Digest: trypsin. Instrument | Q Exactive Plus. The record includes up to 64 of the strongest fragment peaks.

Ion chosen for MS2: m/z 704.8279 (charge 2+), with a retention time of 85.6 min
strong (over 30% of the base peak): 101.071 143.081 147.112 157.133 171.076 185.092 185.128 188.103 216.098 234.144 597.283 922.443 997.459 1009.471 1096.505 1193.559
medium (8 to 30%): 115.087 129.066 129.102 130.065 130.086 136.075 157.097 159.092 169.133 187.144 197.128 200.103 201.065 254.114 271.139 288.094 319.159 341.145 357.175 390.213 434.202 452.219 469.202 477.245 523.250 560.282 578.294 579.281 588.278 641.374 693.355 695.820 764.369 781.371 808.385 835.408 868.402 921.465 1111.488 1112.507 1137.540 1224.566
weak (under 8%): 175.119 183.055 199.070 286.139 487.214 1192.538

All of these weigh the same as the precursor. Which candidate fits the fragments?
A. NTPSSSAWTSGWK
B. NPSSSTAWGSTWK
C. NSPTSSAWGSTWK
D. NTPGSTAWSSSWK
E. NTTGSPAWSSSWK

Final answer: A, NTPSSSAWTSGWK.

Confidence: 0.99
Assigned peaks: 129.102 y1-H2O, 130.086 y1-NH3, 147.112 y1, 157.097 PS-CO internal, 159.092 Imm-W, 185.092 PS internal, 188.103 a2, 199.070 b2-NH3, 216.098 b2, 286.139 TPS internal, 390.213 y3, 469.202 b5-H2O, 477.245 y4, 487.214 b5, 560.282 y5-H2O, 578.294 y5, 588.278 y11-H2O^2, 597.283 y11^2, 695.820 prec-H2O^2, 764.369 y6, 835.408 y7, 922.443 y8, 1009.471 y9, 1096.505 y10, 1193.559 y11